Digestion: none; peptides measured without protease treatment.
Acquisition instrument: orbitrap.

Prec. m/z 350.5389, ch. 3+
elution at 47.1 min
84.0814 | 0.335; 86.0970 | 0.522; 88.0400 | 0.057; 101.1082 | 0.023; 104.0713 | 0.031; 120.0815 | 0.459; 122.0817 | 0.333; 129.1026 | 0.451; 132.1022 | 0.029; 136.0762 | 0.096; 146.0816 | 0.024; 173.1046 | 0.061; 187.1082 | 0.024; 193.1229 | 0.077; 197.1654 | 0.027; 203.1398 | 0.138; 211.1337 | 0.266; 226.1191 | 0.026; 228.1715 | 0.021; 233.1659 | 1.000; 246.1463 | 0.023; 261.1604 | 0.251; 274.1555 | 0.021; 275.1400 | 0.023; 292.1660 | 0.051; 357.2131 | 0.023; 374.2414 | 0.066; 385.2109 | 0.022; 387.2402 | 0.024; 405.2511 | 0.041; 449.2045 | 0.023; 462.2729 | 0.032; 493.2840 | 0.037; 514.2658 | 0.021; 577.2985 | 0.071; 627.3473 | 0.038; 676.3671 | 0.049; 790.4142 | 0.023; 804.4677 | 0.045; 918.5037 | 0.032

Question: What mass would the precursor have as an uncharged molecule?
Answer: First m/z − 1.00728, then × 3: 1048.595 Da.

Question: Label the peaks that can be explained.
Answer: 84.0814 imm(K-NH3), 86.0970 imm(L/I), 88.0400 imm(D), 101.1082 a1, 132.1022 y1, 136.0762 imm(Y), 246.1463 y2, 274.1555 b2-H2O, 275.1400 b2-NH3, 292.1660 b2, 357.2131 y3-NH3, 374.2414 y3, 385.2109 int. LGDV, 387.2402 b3-H2O, 405.2511 b3, 449.2045 int. YLGD, 462.2729 b4, 577.2985 b5, 627.3473 y6-H2O, 676.3671 b6, 804.4677 b7, 918.5037 b8

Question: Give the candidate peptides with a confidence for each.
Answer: KYLGDVKNI [99%]

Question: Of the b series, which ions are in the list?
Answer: b2, b3, b4, b5, b6, b7 and b8.

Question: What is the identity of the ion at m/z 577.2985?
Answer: For m/z 577.2985, the assignment is b5: the first 5 residues (KYLGD), charge 1+.

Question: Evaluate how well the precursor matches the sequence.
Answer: The calculated m/z equals 350.5378; accordingly, the error equals +3.0 ppm.